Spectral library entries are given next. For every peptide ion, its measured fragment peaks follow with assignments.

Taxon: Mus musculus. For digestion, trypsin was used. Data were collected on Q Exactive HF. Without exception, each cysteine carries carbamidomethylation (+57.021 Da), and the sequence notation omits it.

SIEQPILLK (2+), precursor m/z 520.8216
m/z 72.082, intensità 19
m/z 73.029, intensità 30
m/z 84.045, intensità 11 <Imm-E-H2O>
m/z 84.081, intensità 13 <Imm-K-NH3>
m/z 86.097, intensità 57 <Imm-L/I>
m/z 87.045, intensità 8
m/z 87.056, intensità 6
m/z 89.060, intensità 38
m/z 101.071, intensità 7 <Imm-Q>
m/z 102.055, intensità 7 <Imm-E>
m/z 110.072, intensità 10
m/z 120.081, intensità 12
m/z 129.066, intensità 7
m/z 129.103, intensità 15 <y1-H2O>
m/z 130.086, intensità 8 <y1-NH3>
m/z 133.086, intensità 38
m/z 136.076, intensità 14
m/z 147.113, intensità 19 <y1>
m/z 173.129, intensità 100 <a2>
m/z 175.119, intensità 7
m/z 177.112, intensità 11
m/z 183.149, intensità 9 <int PI-CO>
m/z 201.124, intensità 25 <b2>
m/z 205.107, intensità 5
m/z 211.145, intensità 6 <int PI>
m/z 215.140, intensità 4
m/z 235.107, intensità 11
m/z 240.099, intensità 11 <int EQ-H2O>
m/z 258.108, intensità 6 <int EQ>
m/z 260.196, intensità 8 <y2>
m/z 299.062, intensità 6
m/z 324.228, intensità 14 <int PIL>
m/z 373.281, intensità 10 <y3>
m/z 437.313, intensità 4 <int PILL>
m/z 441.255, intensità 4
m/z 450.236, intensità 6
m/z 583.418, intensità 27 <y5>
m/z 693.465, intensità 4
m/z 694.453, intensità 8 <y6-NH3>
m/z 840.522, intensità 18 <y7>
Chance of being right: 99%

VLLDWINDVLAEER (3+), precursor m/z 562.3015
m/z 120.081, intensità 8
m/z 130.065, intensità 6
m/z 159.092, intensità 18 <Imm-W>
m/z 175.119, intensità 25 <y1>
m/z 185.129, intensità 6 <int LA>
m/z 185.164, intensità 37 <a2>
m/z 187.107, intensità 6
m/z 213.159, intensità 37 <b2>
m/z 230.077, intensità 17 <int ND>
m/z 272.176, intensità 5
m/z 302.112, intensità 9 <int DW>
m/z 304.161, intensità 29 <y2>
m/z 328.738, intensità 5
m/z 415.197, intensità 20 <y3-H2O>
m/z 433.203, intensità 20 <y3>
m/z 504.241, intensità 74 <y4>
m/z 514.267, intensità 7
m/z 617.324, intensità 100 <y5>
m/z 627.350, intensità 7 <b5>
m/z 716.397, intensità 16 <y6>
m/z 831.422, intensità 9 <y7>
m/z 946.472, intensità 6
Chance of being right: 99%

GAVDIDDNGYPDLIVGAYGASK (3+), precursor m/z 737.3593
m/z 173.128, intensità 5
m/z 183.113, intensità 6
m/z 185.091, intensità 6 <int PD-CO>
m/z 185.164, intensità 5
m/z 193.097, intensità 5 <int GY-CO>
m/z 201.123, intensità 7
m/z 213.087, intensità 41 <int PD>
m/z 215.102, intensità 5 <int VD>
m/z 221.091, intensità 5 <int GY>
m/z 228.134, intensità 11 <b3>
m/z 234.145, intensità 16 <y2>
m/z 298.178, intensità 6
m/z 305.181, intensità 10 <y3>
m/z 326.171, intensità 27 <int PDL>
m/z 343.162, intensità 12 <b4>
m/z 357.176, intensità 6
m/z 362.204, intensità 23 <y4>
m/z 392.194, intensità 6
m/z 402.125, intensità 7 <int DDNG>
m/z 411.264, intensità 7
m/z 420.186, intensità 6
m/z 439.254, intensità 8 <int PDLI>
m/z 456.244, intensità 7 <b5>
m/z 525.266, intensità 27 <y5>
m/z 596.304, intensità 19 <y6>
m/z 653.325, intensità 100 <y7>
m/z 752.393, intensità 93 <y8>
m/z 839.350, intensità 5 <b9-H2O>
m/z 840.340, intensità 8 <b9-NH3>
m/z 857.365, intensità 9 <b9>
m/z 865.477, intensità 24 <y9>
m/z 978.565, intensità 9 <y10>
m/z 991.433, intensità 5
m/z 1002.420, intensità 7 <b10-H2O>
m/z 1003.407, intensità 13 <b10-NH3>
m/z 1020.428, intensità 15 <b10>
m/z 1093.587, intensità 5 <y11>
m/z 1190.639, intensità 29 <y12>
m/z 1232.506, intensità 16 <b12>
m/z 1345.593, intensità 7 <b13>
Chance of being right: 99%

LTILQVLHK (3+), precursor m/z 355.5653
m/z 74.061, intensità 3 <y1²⁺>
m/z 84.045, intensità 6 <Imm-Q-NH3>
m/z 84.081, intensità 4 <Imm-K-NH3>
m/z 86.097, intensità 100 <Imm-L/I>
m/z 89.060, intensità 43
m/z 91.058, intensità 14
m/z 101.071, intensità 7 <Imm-Q>
m/z 110.072, intensità 11 <Imm-H>
m/z 129.102, intensità 3 <y1-H2O>
m/z 133.086, intensità 37
m/z 142.123, intensità 7
m/z 147.113, intensità 3 <y1>
m/z 152.107, intensità 2
m/z 156.077, intensità 2
m/z 169.133, intensità 3
m/z 177.112, intensità 9
m/z 187.144, intensità 50 <a2>
m/z 197.128, intensità 6 <b2-H2O>
m/z 199.180, intensità 9 <int IL-CO>
m/z 205.107, intensità 3
m/z 215.139, intensità 15 <b2>
m/z 227.175, intensità 3 <int IL>
m/z 242.149, intensità 5 <int LQ>
m/z 251.149, intensità 5 <int LH>
m/z 266.161, intensità 8 <y2-H2O>
m/z 283.175, intensità 5
m/z 284.172, intensità 16 <y2>
m/z 285.009, intensità 33
m/z 310.212, intensità 4 <b3-H2O>
m/z 327.201, intensità 3
m/z 328.223, intensità 2 <b3>
m/z 341.219, intensità 4 <int LQV>
m/z 369.236, intensità 3 <y6²⁺>
m/z 397.255, intensità 6 <y3>
m/z 496.325, intensità 8 <y4>
m/z 591.363, intensità 2
m/z 606.372, intensità 3
m/z 607.356, intensità 7 <y5-NH3>
m/z 624.382, intensità 9 <y5>
m/z 737.465, intensità 21 <y6>
Chance of being right: 99%